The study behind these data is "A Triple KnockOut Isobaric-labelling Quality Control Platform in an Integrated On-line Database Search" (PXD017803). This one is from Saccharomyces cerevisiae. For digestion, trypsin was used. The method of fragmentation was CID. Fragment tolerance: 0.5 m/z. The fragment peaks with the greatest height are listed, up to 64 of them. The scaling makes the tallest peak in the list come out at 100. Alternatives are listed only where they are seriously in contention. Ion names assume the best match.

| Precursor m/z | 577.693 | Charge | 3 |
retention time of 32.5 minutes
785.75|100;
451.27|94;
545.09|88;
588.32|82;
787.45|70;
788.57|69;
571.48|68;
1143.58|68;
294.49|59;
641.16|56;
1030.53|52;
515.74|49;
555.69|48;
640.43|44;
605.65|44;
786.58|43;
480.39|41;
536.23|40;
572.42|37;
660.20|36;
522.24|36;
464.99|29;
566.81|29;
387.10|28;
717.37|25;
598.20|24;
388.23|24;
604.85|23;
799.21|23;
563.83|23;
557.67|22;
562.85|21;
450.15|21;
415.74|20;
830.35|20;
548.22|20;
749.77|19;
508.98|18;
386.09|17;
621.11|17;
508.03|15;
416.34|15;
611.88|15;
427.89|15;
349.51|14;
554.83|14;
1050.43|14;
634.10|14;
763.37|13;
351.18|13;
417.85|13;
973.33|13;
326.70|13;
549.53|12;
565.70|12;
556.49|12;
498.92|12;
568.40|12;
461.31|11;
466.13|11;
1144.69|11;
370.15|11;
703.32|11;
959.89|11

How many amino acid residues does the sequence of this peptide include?
Residue count: 10.

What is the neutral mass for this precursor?
The value is 1730.057 Da, the product of (m/z − 1.00728) and 3.

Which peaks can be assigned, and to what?
y1 = 451.27; y2 = 588.32; y3²⁺ = 351.18; y6²⁺ = 508.03; y7²⁺ = 536.23; b4 = 717.37; b5²⁺ = 415.74; b6²⁺ = 480.39; b7 = 1030.53; b7²⁺ = 515.74; b8 = 1143.58; b9²⁺ = 641.16; y6-H2O²⁺ = 498.92; b8 13C = 1144.69

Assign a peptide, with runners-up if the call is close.
(itraq8)-LLEGLEAIHK(itraq8) [0.99]

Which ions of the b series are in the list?
b4, b5, b6, b7, b8 and b9.

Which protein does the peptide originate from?
eIF-2-alpha kinase GCN2 (GCN2, P15442), residues 377 to 386.

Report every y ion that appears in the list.
y1, y2, y3, y6 and y7.